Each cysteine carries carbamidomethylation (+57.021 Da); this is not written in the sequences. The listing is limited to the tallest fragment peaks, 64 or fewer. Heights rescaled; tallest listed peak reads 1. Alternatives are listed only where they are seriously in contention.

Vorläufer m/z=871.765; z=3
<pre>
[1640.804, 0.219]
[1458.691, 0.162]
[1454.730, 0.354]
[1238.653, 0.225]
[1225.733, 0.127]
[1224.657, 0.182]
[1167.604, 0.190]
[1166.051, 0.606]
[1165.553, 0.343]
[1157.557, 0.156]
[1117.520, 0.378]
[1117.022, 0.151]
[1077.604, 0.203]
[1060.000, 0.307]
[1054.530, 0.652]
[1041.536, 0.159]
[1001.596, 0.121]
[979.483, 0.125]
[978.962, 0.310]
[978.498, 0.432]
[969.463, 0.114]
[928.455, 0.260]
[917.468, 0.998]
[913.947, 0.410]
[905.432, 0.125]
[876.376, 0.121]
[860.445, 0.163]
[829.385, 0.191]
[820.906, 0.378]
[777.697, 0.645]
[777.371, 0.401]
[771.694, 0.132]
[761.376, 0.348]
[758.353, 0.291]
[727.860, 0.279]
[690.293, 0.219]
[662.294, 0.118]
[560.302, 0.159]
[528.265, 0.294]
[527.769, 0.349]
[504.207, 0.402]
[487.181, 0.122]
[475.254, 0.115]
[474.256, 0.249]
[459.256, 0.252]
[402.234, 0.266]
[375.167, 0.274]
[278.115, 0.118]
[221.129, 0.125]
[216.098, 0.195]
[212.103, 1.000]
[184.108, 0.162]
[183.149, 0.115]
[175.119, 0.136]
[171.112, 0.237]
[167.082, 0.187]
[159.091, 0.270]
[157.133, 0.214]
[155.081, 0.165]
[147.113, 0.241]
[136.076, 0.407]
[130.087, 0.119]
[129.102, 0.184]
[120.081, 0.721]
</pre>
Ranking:
1. LGIPNYEWWSEALHGVSNTGPGTK [99%]
Modified residues: none | Molecular formula: C119H173N31O36 | Calculated monoisotopic mass: 2612.2660 Da | Matched intensity: 67% | Species: Olea europaea | Precursor neutral mass: 2612.273 Da | Order taken from the database: L1-G2, Y6-E7, S10-E11, S17-N18, P21-T23
Identified fragments: {"129.102": "y1-18", "130.087": "y1-17", "136.076": "immonium Y", "147.113": "y1", "155.081": "internal GP", "159.091": "immonium W", "171.112": "b2", "184.108": "internal PN-28", "212.103": "internal PN", "216.098": "internal NT", "221.129": "y5-18^2+", "278.115": "internal NY", "375.167": "internal PNY", "402.234": "y4", "459.256": "y5", "504.207": "internal PNYE", "527.769": "y11^2+", "560.302": "y6", "690.293": "internal PNYEW", "727.860": "y15^2+", "761.376": "y8", "777.371": "y21^3+", "820.906": "y16^2+", "860.445": "y9", "905.432": "y17-17^2+", "913.947": "y17^2+", "917.468": "y10", "969.463": "y18-18^2+", "1054.530": "y11", "1060.000": "y19^2+", "1117.022": "y20^2+", "1117.520": "y20^2+ M+1", "1165.553": "y21^2+", "1166.051": "y21^2+ M+1", "1167.604": "y12", "1238.653": "y13", "1454.730": "y15", "1640.804": "y16"}

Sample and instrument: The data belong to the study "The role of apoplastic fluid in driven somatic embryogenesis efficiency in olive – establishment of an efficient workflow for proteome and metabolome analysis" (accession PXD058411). The sample was sourced from Olea europaea subsp. europaea. Conditioned medium centrifuged, filtered (0.45/0.22 µm), lyophilized, TCA/acetone precipitated (or loaded directly), S-Trap trypsin digestion, C18 StageTip cleanup; nanoLC on 50 cm C18, 90 min gradient, Orbitrap Exploris 240 positive DDA top20 HCD. Sample details: strain: cultivar Galega vulgar, embryogenic line; material: conditioned culture medium (secretome). Proteolytic enzyme: trypsin. The instrument used was Orbitrap Exploris 240.